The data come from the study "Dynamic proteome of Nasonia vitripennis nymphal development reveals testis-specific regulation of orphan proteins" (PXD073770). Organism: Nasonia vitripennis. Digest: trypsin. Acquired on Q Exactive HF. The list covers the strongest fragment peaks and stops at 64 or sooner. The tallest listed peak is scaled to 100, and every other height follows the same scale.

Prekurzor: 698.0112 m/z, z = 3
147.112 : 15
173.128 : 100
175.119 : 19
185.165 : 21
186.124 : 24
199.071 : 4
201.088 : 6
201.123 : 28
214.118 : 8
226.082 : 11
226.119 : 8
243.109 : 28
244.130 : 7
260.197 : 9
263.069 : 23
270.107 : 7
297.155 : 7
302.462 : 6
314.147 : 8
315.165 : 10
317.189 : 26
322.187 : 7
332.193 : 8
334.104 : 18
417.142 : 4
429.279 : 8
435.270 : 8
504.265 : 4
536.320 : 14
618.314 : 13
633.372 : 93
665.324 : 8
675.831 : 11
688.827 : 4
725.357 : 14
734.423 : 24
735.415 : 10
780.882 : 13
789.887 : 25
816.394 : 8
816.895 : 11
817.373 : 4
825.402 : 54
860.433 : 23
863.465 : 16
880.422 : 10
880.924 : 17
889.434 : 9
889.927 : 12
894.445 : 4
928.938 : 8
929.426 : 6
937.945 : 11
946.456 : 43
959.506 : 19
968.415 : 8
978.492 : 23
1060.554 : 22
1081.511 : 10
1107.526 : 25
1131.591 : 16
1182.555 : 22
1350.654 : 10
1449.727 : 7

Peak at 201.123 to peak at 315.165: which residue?
With a residue mass of 114.043, asparagine (N) matches the gap of 114.042.

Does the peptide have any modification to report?
No reportable modification.

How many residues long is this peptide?
Residues: 18.

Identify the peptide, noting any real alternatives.
- SLNQAEVDKEDETPTLFR (very high, 99%)

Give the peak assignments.
175.119 y1+, 322.187 y2+, 435.270 y3+, 536.320 y4+, 633.372 y5+, 317.189 y5++, 734.423 y6+, 863.465 y7+, 978.492 y8+, 1107.526 y9+, 618.314 y10++, 1350.654 y11+, 675.831 y11++, 1449.727 y12+, 725.357 y12++, 789.887 y13++, 825.402 y14++, 889.434 y15++, 946.456 y16++, 201.123 b2+, 315.165 b3+, 780.882 y13-H2O++, 816.394 y14-H2O++, 816.895 y14-NH3++, 880.422 y15-H2O++, 880.924 y15-NH3++, 937.945 y16-NH3++, 297.155 b3-H2O+, 173.128 a2+, 201.088 internal-AE, 243.109 internal-NQ, 244.130 internal-DK, 314.147 internal-NQA
Looks chimeric with: M(ox)DATVNELEDIK, charge 2, m/z 697.33; its peaks: 147.112 y1+, 260.197 y2+, 263.069 b2+, 334.104 b3+, 504.265 y4+, 860.433 y7+, 959.506 y8+, 1060.554 y9+, 1131.591 y10+